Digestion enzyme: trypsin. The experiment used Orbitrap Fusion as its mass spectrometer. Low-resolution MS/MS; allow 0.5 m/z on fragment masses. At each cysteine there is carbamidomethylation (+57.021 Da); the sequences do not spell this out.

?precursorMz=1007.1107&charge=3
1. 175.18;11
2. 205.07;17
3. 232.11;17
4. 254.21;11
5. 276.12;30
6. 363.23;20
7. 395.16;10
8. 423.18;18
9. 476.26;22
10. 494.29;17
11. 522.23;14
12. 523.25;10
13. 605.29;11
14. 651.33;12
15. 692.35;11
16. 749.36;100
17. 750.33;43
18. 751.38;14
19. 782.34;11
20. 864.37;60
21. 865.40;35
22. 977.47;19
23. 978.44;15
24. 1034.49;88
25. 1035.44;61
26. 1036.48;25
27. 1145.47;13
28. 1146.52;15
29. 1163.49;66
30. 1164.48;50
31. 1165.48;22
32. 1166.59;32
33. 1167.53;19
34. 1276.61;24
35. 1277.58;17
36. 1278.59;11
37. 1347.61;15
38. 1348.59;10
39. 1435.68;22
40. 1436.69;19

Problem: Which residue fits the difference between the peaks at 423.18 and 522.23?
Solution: The distance between the peaks is 99.05, which fits the residue mass of valine (V), 99.07.

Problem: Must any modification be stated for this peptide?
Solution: No, none to report.

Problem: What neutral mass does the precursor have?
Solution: Evaluating 3 × (m/z − 1.00728) gives 3018.310 Da.

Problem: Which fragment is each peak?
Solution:
175.18 y1 +R
232.11 y2 +G
363.23 y3 +M
476.26 y4 +L
605.29 y5 +E
692.35 y6 +S
749.36 y7 +G
864.37 y8 +D
977.47 y9 +L
1034.49 y10 +G
1163.49 y11 +E
1276.61 y12 +I
1347.61 y13 +A
205.07 b2 +GF
276.12 b3 +A
423.18 b4 +F
522.23 b5 +V
651.33 b6 +E
782.34 b7 +M
1145.47 y11-18
1146.52 y11-17
395.16 a4
494.29 a5
750.33 y7 13C
865.40 y8 13C
978.44 y9 13C
1035.44 y10 13C
1277.58 y12 13C
1348.59 y13 13C

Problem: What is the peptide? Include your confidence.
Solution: GFAFVEMESEDEETAAIEGLDGSELMGR
Reliability: almost certain

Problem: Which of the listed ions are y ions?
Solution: y1, y2, y3, y4, y5, y6, y7, y8, y9, y10, y11, y12 and y13.

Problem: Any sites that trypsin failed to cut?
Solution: None present.

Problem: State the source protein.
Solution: RNA-binding region RNP-1 (Tery_1863, Q114F5), residues 43 to 70.